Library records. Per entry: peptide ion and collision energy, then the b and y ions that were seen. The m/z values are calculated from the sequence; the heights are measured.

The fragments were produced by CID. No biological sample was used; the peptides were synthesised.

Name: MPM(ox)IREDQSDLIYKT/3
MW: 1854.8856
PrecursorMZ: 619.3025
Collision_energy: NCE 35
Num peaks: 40
229.101 10 b(2)+
248.160 33 y(2)+
262.658 2 y(4)++
319.200 3 y(5)++
323.164 5 b(5)++
376.136 9 b(3)+
387.685 13 b(6)++
411.224 54 y(3)+
420.229 4 y(7)++
445.199 85 b(7)++
484.258 7 y(8)++
489.220 21 b(4)+
509.228 44 b(8)++
524.308 57 y(4)+
552.744 30 b(9)++
610.258 95 b(10)++
637.392 62 y(5)+
645.321 16 b(5)+
666.800 105 b(11)++
684.344 54 y(11)++
723.342 167 b(12)++
740.886 75 y(12)++
752.419 29 y(6)+
774.364 10 b(6)+
804.873 180 b(13)++
814.403 220 y(13)++
839.451 49 y(7)+
862.930 999 y(14)++
868.921 41 b(14)++
889.391 12 b(7)+
967.509 46 y(8)+
1017.449 12 b(8)+
1082.536 4 y(9)+
1104.481 9 b(9)+
1211.579 2 y(10)+
1219.508 9 b(10)+
1332.592 14 b(11)+
1367.680 1 y(11)+
1445.676 16 b(12)+
1608.740 4 b(13)+

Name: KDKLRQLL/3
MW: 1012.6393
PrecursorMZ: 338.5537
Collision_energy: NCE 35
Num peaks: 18
132.102 323 y(1)+
243.158 3 b(4)++
244.129 10 b(2)+
245.186 34 y(2)+
265.176 3 y(4)++
321.208 51 b(5)++
321.719 30 y(5)++
372.224 6 b(3)+
373.245 7 y(3)+
385.766 153 y(6)++
441.780 275 b(7)++
443.279 999 y(7)++
485.308 1 b(4)+
529.346 20 y(4)+
641.409 13 b(5)+
642.430 24 y(5)+
769.468 1 b(6)+
770.525 1 y(6)+

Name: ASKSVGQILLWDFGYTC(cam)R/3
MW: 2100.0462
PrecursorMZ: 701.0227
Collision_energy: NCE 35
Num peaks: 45
237.140 2 b(5)++
265.650 1 b(6)++
287.171 35 b(3)+
300.134 32 y(4)++
329.680 25 b(7)++
335.150 120 y(2)+
374.203 13 b(4)+
386.222 28 b(8)++
402.179 69 y(6)++
436.197 432 y(3)+
442.764 102 b(9)++
459.692 52 y(7)++
473.272 81 b(5)+
499.306 276 b(10)++
530.293 46 b(6)+
552.732 320 y(8)++
592.345 197 b(11)++
599.261 599 y(4)+
609.274 242 y(9)++
649.859 795 b(12)++
656.282 999 y(5)+
658.352 274 b(7)+
665.816 200 y(10)++
722.358 70 y(11)++
723.393 249 b(13)++
751.904 331 b(14)++
771.436 307 b(8)+
786.387 51 y(12)++
803.350 641 y(6)+
814.898 114 y(13)++
833.435 343 b(15)++
883.959 117 b(16)++
884.520 455 b(9)+
918.377 839 y(7)+
963.975 76 b(17)++
971.996 38 y(16)++
997.604 455 b(10)+
1015.512 19 y(17)++
1104.457 591 y(8)+
1183.683 56 b(11)+
1217.541 159 y(9)+
1298.710 67 b(12)+
1330.625 31 y(10)+
1445.779 3 b(13)+
1502.800 2 b(14)+

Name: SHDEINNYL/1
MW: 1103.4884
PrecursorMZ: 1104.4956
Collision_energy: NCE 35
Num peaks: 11
340.125 21 b(3)+
469.168 122 b(4)+
523.251 7 y(4)+
582.252 159 b(5)+
636.335 6 y(5)+
696.295 108 b(6)+
765.378 25 y(6)+
810.338 194 b(7)+
880.405 11 y(7)+
973.401 999 b(8)+
1017.464 15 y(8)+

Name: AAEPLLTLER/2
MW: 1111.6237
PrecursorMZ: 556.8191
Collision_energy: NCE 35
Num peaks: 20
175.119 9 y(1)+
272.124 168 b(3)+
304.162 40 y(2)+
369.177 9 b(4)+
372.734 9 y(6)++
417.246 93 y(3)+
421.261 394 y(7)++
482.261 52 b(5)+
485.782 306 y(8)++
518.293 219 y(4)+
521.301 15 y(9)++
595.345 135 b(6)+
631.377 89 y(5)+
696.393 53 b(7)+
744.461 23 y(6)+
809.477 32 b(8)+
841.514 999 y(7)+
938.519 21 b(9)+
970.557 53 y(8)+
1041.594 2 y(9)+

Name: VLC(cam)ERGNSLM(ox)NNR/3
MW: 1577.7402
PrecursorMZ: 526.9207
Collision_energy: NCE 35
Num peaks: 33
175.119 12 y(1)+
202.106 1 y(3)++
213.160 64 b(2)+
275.624 7 y(4)++
289.162 7 y(2)+
329.671 8 b(5)++
332.166 11 y(5)++
358.181 3 b(6)++
373.190 24 b(3)+
375.682 11 y(6)++
403.205 26 y(3)+
415.203 6 b(7)++
432.703 8 y(7)++
458.719 36 b(8)++
461.214 9 y(8)++
502.233 16 b(4)+
515.261 108 b(9)++
539.265 9 y(9)++
550.240 99 y(4)+
588.779 17 b(10)++
603.786 63 y(10)++
658.334 15 b(5)+
663.324 16 y(5)+
683.801 999 y(11)++
702.822 7 b(12)++
715.356 8 b(6)+
740.343 97 y(12)++
750.356 8 y(6)+
829.398 7 b(7)+
916.431 8 b(8)+
921.421 4 y(8)+
1029.515 3 b(9)+
1077.522 1 y(9)+

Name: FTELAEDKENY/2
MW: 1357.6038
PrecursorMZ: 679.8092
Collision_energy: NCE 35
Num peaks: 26
249.123 97 b(2)+
296.124 103 y(2)+
378.166 147 b(3)+
399.169 5 y(6)++
425.167 26 y(3)+
434.688 5 y(7)++
467.729 4 b(8)++
491.230 192 y(8)++
491.250 192 b(4)+
532.251 24 b(9)++
553.262 114 y(4)+
555.751 36 y(9)++
562.287 191 b(5)+
589.272 999 b(10)++
606.275 21 y(10)++
668.289 209 y(5)+
691.330 77 b(6)+
797.331 566 y(6)+
806.357 103 b(7)+
868.368 670 y(7)+
934.452 58 b(8)+
981.452 221 y(8)+
1063.494 339 b(9)+
1110.495 185 y(9)+
1177.537 183 b(10)+
1211.543 16 y(10)+

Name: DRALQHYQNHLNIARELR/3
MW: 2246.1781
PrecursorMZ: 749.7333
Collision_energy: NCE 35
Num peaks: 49
272.135 17 b(2)+
287.177 3 y(4)++
288.203 268 y(2)+
322.696 4 y(5)++
343.172 6 b(3)+
361.191 13 b(6)++
379.238 10 y(6)++
417.246 14 y(3)+
436.259 8 y(7)++
442.722 15 b(7)++
456.257 13 b(4)+
492.801 25 y(8)++
506.752 21 b(8)++
561.331 37 y(9)++
563.773 22 b(9)++
573.347 12 y(4)+
584.315 64 b(5)+
618.352 96 y(10)++
632.302 43 b(10)++
644.384 22 y(5)+
682.381 54 y(11)++
688.845 51 b(11)++
721.374 57 b(6)+
757.468 7 y(6)+
763.913 66 y(12)++
802.408 40 b(13)++
832.442 122 y(13)++
837.927 36 b(14)++
871.511 27 y(7)+
884.437 32 b(7)+
896.472 66 y(14)++
915.977 56 b(15)++
953.014 92 y(15)++
980.498 999 b(16)++
984.595 24 y(8)+
988.532 251 y(16)++
1012.496 35 b(8)+
1037.041 188 b(17)++
1066.583 3 y(17)++
1121.654 6 y(9)+
1126.539 38 b(9)+
1235.697 3 y(10)+
1263.598 7 b(10)+
1363.755 1 y(11)+
1376.682 7 b(11)+
1490.725 4 b(12)+
1526.819 1 y(12)+
1603.809 1 b(13)+
1674.846 3 b(14)+

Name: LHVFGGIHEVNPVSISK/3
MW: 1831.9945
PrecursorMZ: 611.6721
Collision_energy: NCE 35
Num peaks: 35
234.145 70 y(2)+
249.147 2 b(4)++
251.150 244 b(2)+
267.168 2 y(5)++
347.229 27 y(3)+
350.219 116 b(3)+
422.250 6 y(8)++
431.240 54 b(8)++
434.261 26 y(4)+
486.772 2 y(9)++
495.761 111 b(9)++
497.287 31 b(4)+
533.329 5 y(5)+
545.296 96 b(10)++
554.309 25 b(5)+
555.301 87 y(10)++
602.317 145 b(11)++
630.382 60 y(6)+
640.354 17 y(12)++
650.844 13 b(12)++
668.865 82 y(13)++
700.378 32 b(13)++
724.414 100 b(7)+
742.399 364 y(14)++
744.425 107 y(7)+
791.933 999 y(15)++
800.436 8 b(15)++
843.493 86 y(8)+
860.462 11 y(16)++
861.473 20 b(8)+
972.536 70 y(9)+
990.516 1 b(9)+
1089.584 4 b(10)+
1109.595 12 y(10)+
1203.627 5 b(11)+

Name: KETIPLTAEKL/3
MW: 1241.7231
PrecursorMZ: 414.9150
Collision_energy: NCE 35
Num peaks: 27
130.602 2 y(2)++
132.102 111 y(1)+
180.100 17 b(3)++
195.123 5 y(3)++
230.642 105 y(4)++
258.145 27 b(2)+
260.197 97 y(2)+
281.166 560 y(5)++
285.168 580 b(5)++
337.708 7 y(6)++
341.710 427 b(6)++
386.234 423 y(7)++
389.239 150 y(3)+
392.234 999 b(7)++
427.753 39 b(8)++
460.277 542 y(4)+
472.277 352 b(4)+
492.274 22 b(9)++
556.322 325 b(10)++
561.324 894 y(5)+
569.329 306 b(5)+
674.408 34 y(6)+
682.413 337 b(6)+
771.461 13 y(7)+
783.461 35 b(7)+
854.498 2 b(8)+
983.541 8 b(9)+

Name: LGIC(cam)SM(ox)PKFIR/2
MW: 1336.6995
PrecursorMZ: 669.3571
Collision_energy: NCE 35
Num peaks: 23
284.197 33 b(3)+
288.203 47 y(2)+
404.231 11 y(6)++
435.271 131 y(3)+
444.228 44 b(4)+
525.759 8 b(9)++
527.762 249 y(8)++
531.260 27 b(5)+
563.366 27 y(4)+
582.301 17 b(10)++
584.304 200 y(9)++
612.815 244 y(10)++
660.419 999 y(5)+
678.295 27 b(6)+
775.348 6 b(7)+
807.455 69 y(6)+
894.487 194 y(7)+
903.443 34 b(8)+
1050.511 36 b(9)+
1054.517 114 y(8)+
1163.595 84 b(10)+
1167.601 8 y(9)+
1224.623 5 y(10)+

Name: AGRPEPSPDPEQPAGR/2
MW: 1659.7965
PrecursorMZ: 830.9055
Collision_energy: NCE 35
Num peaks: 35
285.167 15 b(3)+
303.178 1 y(3)+
382.220 6 b(4)+
400.230 19 y(4)+
454.217 1 b(9)++
511.262 104 b(5)+
527.252 1 y(10)++
528.289 74 y(5)+
567.265 3 b(11)++
575.778 5 y(11)++
631.294 3 b(12)++
640.299 3 y(12)++
657.331 3 y(6)+
679.820 5 b(13)++
688.826 3 y(13)++
695.347 10 b(7)+
715.339 4 b(14)++
743.850 1 b(15)++
754.384 999 y(7)+
766.876 11 y(14)++
792.400 2 b(8)+
795.387 5 y(15)++
869.411 1 y(8)+
907.427 974 b(9)+
966.464 11 y(9)+
1004.480 2 b(10)+
1053.496 1 y(10)+
1133.522 70 b(11)+
1150.549 94 y(11)+
1261.581 30 b(12)+
1279.591 1 y(12)+
1358.634 2 b(13)+
1376.644 38 y(13)+
1429.671 3 b(14)+
1486.692 8 b(15)+